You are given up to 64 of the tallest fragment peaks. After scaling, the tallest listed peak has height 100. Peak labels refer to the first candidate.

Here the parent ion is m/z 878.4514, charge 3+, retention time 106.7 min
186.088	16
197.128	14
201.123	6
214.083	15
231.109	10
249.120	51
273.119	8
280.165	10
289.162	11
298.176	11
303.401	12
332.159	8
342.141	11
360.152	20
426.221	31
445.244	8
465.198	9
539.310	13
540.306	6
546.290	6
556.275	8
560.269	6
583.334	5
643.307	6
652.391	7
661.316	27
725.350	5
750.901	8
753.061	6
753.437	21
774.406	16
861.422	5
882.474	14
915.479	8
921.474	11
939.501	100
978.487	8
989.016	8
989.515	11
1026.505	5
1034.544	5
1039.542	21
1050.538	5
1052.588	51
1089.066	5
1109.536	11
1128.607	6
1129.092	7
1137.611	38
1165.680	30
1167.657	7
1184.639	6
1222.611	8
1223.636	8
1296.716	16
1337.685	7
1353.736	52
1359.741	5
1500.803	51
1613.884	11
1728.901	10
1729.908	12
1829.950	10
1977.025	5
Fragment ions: 289.16 (y2); 426.22 (y3); 539.31 (y4); 652.39 (y5); 753.44 (y6); 882.47 (y7); 939.50 (y8); 1052.59 (y9); 1165.68 (y10); 583.33 (y10 2+); 1296.72 (y11); 1353.74 (y12); 1500.80 (y13); 750.90 (y13 2+); 1613.88 (y14); 1728.90 (y15); 1829.95 (y16); 915.48 (y16 2+); 1977.03 (y17); 989.02 (y17 2+); 1039.54 (y18 2+); 1089.07 (y19 2+); 1137.61 (y20 2+); 360.15 (b4); 556.28 (b6); 1128.61 (y20-H2O 2+); 1129.09 (y20-NH3 2+); 214.08 (b3-H2O); 342.14 (b4-H2O); 332.16 (a4); 186.09 (GQ internal); 197.13 (PV internal); 201.12 (VT internal); 273.12 (SGQ internal); 280.17 (PVT-H2O internal); 298.18 (PVT internal); 445.24 (PVTF internal); 465.20 (TFTD internal); 546.29 (PVTFT internal); 661.32 (PVTFTD internal); 989.52 (y17 2+ isotope); 1729.91 (y15 isotope)
Candidate peptides:
- SSGQPVTFTDIFGMLIGETLIHNR: 0.99
PTMs: none
Elemental formula: C117H185N31O36S
Precursor mass error: +0.2 ppm
Intensity explained: 78%
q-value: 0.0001
Protein match: Cytosolic phospholipase A2 (PLA2G4A, P47712)
Position in protein: 284-307
Taxon: Homo sapiens
Neutral mass: 2632.332 Da
Residues whose order the peaks leave open: S1-Q4, N23-R24

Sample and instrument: Sample origin: Homo sapiens. Recorded for this sample: material: anti-Flag immunoprecipitate from whole-cell lysate; extract: Flag affinity pull-down, SDS-PAGE gel bands. Proteins were digested with trypsin. The instrument was Q Exactive HF, and the fragmentation method was HCD.